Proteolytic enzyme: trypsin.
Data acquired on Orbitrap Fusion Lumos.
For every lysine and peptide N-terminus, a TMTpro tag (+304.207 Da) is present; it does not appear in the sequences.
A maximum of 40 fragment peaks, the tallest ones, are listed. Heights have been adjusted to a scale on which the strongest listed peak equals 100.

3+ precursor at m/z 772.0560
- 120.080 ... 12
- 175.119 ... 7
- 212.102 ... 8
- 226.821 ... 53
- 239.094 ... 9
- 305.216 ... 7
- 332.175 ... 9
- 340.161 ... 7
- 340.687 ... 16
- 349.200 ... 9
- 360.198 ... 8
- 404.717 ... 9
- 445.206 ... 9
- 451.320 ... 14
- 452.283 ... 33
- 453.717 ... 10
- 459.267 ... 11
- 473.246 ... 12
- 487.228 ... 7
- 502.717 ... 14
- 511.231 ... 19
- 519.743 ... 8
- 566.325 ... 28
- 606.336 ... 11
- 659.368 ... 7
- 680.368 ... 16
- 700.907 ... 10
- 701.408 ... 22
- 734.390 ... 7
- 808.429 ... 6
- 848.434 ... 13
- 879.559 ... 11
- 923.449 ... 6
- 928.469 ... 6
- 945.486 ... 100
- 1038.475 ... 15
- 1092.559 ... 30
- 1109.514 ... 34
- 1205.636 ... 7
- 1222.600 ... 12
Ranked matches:
1. FNNQDDALFPNQFVNAR | 0.99
Modified residues: only the fixed ones
Chemical formula: C97[13C]7H153N27[15N]2O31
Mass error: -0.0 ppm
Cleavages seen: 15 of 16
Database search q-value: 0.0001
Neutral mass: 2313.146 Da
Order not fixed by the main ion series: N15-A16
Peak annotations: {"120.080": "immonium F", "175.119": "y_1", "212.102": "internal PN", "305.216": "intact tag", "340.161": "internal PNQ", "360.198": "y_3", "452.283": "b_1", "459.267": "y_4", "473.246": "y_8(2+)", "487.228": "internal FPNQ", "566.325": "b_2", "606.336": "y_5", "680.368": "b_3", "734.390": "y_6", "808.429": "b_4", "848.434": "y_7", "923.449": "b_5", "928.469": "y_8-17", "945.486": "y_8", "1038.475": "b_6", "1092.559": "y_9", "1109.514": "b_7", "1205.636": "y_10", "1222.600": "b_8"}